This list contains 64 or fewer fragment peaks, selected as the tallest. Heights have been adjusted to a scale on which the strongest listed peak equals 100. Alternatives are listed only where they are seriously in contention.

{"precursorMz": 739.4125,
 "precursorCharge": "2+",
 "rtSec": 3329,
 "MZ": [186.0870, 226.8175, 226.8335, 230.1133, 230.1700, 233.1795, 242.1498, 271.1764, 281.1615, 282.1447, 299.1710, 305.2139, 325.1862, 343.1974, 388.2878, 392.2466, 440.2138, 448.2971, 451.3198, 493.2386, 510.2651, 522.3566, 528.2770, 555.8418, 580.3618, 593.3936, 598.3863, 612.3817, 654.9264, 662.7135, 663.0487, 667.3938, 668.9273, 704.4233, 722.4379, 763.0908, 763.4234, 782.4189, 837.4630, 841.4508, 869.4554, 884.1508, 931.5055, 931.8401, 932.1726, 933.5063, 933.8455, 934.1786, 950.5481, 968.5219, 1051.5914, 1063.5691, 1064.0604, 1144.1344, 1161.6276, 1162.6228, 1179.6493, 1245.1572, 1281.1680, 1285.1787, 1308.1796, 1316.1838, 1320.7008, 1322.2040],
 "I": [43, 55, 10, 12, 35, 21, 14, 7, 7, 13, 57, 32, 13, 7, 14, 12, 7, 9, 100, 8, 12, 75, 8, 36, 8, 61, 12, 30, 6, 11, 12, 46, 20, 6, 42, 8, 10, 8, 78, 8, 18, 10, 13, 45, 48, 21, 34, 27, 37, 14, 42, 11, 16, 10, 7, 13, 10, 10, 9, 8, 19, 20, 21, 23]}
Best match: NAIQTLDEAAK(+304.21) (almost certain)
Mods: a TMTpro tag on K11
Backbone bonds with an ion: 9 of 10
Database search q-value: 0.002
Protein match: Glutamate dehydrogenase (Bd0717, Q6MPX2)
Position in protein: 16-26
Measured neutral mass: 1476.810 Da
Stretches of unproven order: N1-A2
Peak labels: 451.3198 is y1 +K(+304.21), 522.3566 is y2 +A, 593.3936 is y3 +A, 722.4379 is y4 +E, 837.4630 is y5 +D, 950.5481 is y6 +L, 1051.5914 is y7 +T, 1179.6493 is y8 +Q, 186.0870 is b2 +NA, 299.1710 is b3 +I, 528.2770 is b5 +QT, 704.4233 is y4-H2O, 1162.6228 is y8-NH3, 281.1615 is b3-H2O, 282.1447 is b3-NH3, 510.2651 is b5-H2O, 271.1764 is a3, 230.1133 is QT internal, 242.1498 is IQ internal, 325.1862 is IQT-H2O internal, 343.1974 is IQT internal, 305.2139 is whole tag

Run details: Protease: trypsin. The measurements were made on Orbitrap Fusion Lumos.